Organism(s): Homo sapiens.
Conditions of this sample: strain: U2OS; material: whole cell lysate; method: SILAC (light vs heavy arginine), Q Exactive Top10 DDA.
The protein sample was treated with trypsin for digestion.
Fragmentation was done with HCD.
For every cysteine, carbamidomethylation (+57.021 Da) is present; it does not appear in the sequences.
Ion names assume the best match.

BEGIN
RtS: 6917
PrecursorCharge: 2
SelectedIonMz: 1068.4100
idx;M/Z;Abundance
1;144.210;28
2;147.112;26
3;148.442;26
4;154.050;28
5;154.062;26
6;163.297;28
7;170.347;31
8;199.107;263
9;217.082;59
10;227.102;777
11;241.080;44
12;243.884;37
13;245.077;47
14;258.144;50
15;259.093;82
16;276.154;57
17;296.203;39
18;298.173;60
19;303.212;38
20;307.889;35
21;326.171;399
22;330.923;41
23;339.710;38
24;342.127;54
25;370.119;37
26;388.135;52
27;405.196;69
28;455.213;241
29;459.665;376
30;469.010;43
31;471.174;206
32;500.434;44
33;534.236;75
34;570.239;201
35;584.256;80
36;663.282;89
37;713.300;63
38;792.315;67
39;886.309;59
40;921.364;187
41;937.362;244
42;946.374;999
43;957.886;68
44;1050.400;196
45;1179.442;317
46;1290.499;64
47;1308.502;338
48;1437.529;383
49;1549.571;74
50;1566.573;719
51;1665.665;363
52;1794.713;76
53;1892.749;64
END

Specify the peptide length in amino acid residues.
It contains 17 residues.

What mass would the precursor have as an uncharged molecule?
Multiplying (m/z − 1.00728) by 2 gives a neutral mass of 2134.805 Da.

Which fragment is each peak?
m/z 147.11: y1 +K
m/z 276.15: y2 +E
m/z 405.20: y3 +E
m/z 534.24: y4 +E
m/z 663.28: y5 +E
m/z 792.32: y6 +E
m/z 921.36: y7 +E
m/z 1050.40: y8 +E
m/z 1179.44: y9 +E
m/z 1308.50: y10 +E
m/z 1437.53: y11 +E
m/z 1566.57: y12 +E
m/z 1665.67: y13 +V
m/z 1794.71: y14 +E
m/z 946.37: y15^2 +P
m/z 245.08: b2 +DE
m/z 342.13: b3 +P
m/z 471.17: b4 +E
m/z 570.24: b5 +V
m/z 258.14: y2-H2O
m/z 1290.50: y10-H2O
m/z 1549.57: y12-NH3
m/z 937.36: y15-H2O^2
m/z 217.08: a2
m/z 199.11: EP-CO internal
m/z 227.10: EP internal
m/z 241.08: EE-H2O internal
m/z 259.09: EE internal
m/z 326.17: PEV internal
m/z 388.14: EEE internal
m/z 455.21: EPEV internal
m/z 584.26: PEVEE internal
m/z 713.30: PEVEEE internal

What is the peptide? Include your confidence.
DEPEVEEEEEEEEEEEK 99%

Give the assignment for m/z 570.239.
m/z 570.239: b5, the first 5 residues (DEPEV), charge 1+.